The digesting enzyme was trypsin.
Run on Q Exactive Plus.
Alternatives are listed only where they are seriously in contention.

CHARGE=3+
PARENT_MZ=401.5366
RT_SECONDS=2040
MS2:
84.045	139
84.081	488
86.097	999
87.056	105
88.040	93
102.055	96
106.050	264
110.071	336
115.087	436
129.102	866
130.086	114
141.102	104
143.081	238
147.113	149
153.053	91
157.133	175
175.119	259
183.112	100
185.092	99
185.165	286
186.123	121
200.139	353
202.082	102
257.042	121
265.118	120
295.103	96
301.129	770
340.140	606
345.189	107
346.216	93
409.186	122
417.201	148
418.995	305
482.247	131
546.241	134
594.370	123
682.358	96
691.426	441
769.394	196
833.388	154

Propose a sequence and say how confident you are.
AANISSIHSM[+15.9949]R
ID confidence: 99%

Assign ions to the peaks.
[(175.119, "y1"), (409.186, "y3"), (546.241, "y4"), (833.388, "y7"), (417.201, "y7++"), (143.081, "b2"), (345.189, "y3-CH4SO"), (482.247, "y4-CH4SO"), (682.358, "y6-CH4SO"), (769.394, "y7-CH4SO"), (115.087, "a2"), (86.097, "L/I immonium"), (87.056, "N immonium"), (110.071, "H immonium")]

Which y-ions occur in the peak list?
y1, y3, y4 and y7.

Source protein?
Uncharacterized protein T12C14_230 (T12C14_230, Q9LZN7), residues 202 to 212 (other genes whose proteins hold it: 1).

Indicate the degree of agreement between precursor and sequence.
theoretical_mz=401.5364; error=+0.5 ppm.

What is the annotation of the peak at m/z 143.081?
m/z 143.081 represents b2, namely the first 2 residues (AA), charge 1+.